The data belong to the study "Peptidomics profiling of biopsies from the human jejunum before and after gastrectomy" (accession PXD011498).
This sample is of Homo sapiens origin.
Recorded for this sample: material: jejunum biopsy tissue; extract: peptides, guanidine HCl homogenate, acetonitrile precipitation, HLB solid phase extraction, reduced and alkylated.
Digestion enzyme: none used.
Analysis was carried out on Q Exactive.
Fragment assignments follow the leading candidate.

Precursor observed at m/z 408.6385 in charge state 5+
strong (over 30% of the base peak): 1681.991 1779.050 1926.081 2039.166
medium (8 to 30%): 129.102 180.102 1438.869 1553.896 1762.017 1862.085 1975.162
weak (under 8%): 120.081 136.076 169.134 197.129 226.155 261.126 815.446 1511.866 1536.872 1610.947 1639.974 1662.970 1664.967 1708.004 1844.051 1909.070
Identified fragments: y(15) = 1779.050 | y(16) = 1926.081 | y(14) = 1681.991 | p = 2039.166 | y(13) = 1553.896 | y(16)-64 = 1862.085 | y(12) = 1438.869 | y(15)-17 = 1762.017 | y(13)-17 = 1536.872 | b(14) = 1664.967 | b(2) = 261.126 | b(2)-64 = 197.129 | internal-PK = 226.155
Best candidate: IM(+15.99)PKDIQLARRIRGERA (90%)
Mods: oxidation on M2; Elemental formula: C86H155N31O24S; Theoretical neutral mass: 2038.1582 Da; Error: -1.0 ppm; Intensity explained: 83%; Bonds covered: 6 of 16